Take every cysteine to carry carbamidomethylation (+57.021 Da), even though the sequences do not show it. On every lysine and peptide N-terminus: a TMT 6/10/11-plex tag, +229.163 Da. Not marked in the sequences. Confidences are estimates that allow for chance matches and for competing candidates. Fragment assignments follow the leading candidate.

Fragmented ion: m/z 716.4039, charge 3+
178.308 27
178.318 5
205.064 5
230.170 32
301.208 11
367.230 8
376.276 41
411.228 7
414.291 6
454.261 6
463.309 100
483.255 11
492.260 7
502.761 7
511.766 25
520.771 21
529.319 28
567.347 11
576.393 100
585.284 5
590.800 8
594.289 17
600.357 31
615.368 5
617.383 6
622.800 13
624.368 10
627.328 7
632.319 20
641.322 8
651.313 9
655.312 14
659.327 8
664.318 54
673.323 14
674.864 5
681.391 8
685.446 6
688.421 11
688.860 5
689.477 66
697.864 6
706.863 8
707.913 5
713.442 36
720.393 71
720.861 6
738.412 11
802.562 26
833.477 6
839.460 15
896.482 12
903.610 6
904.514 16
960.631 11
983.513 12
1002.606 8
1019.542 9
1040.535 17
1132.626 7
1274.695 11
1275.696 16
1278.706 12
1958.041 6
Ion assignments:
  576.393 y3
  463.309 y2
  689.477 y4
  664.318 b13-H2O++
  376.276 y1
  230.170 whole tag
  802.562 y5
  511.766 b10-H2O++
  520.771 b10++
  594.289 b11++
  1040.535 b10
  839.460 b7
  673.323 b13++
  622.800 b12++
  983.513 b9
  896.482 b8
  483.255 b9-H2O++
  960.631 y7
  567.347 b3
  738.412 b6
  624.368 b4
  681.391 b5
  367.230 b1
  411.228 b7-H2O++
  492.260 b9++
  454.261 b2
  903.610 y6
  720.861 b14-H2O++
  585.284 b11-H2O++
  205.064 internal-GM[Oxidation]
Best candidate: HSLGGGTGSGM[Oxidation]GTLLISK
How sure: 99%
Lower-ranked matches: none
Mods: oxidation on M11
Elemental formula: C86[13C]8H161N23[15N]2O29S
Calculated mass: 2146.1822 Da
Precursor mass error: +3.6 ppm
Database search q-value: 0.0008
Observed mass: 2146.190 Da

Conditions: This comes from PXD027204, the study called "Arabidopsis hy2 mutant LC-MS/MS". Material from Arabidopsis thaliana was analysed. Proteins were cut into peptides with trypsin. Acquisition details: instrument Orbitrap Fusion Lumos, fragmentation HCD.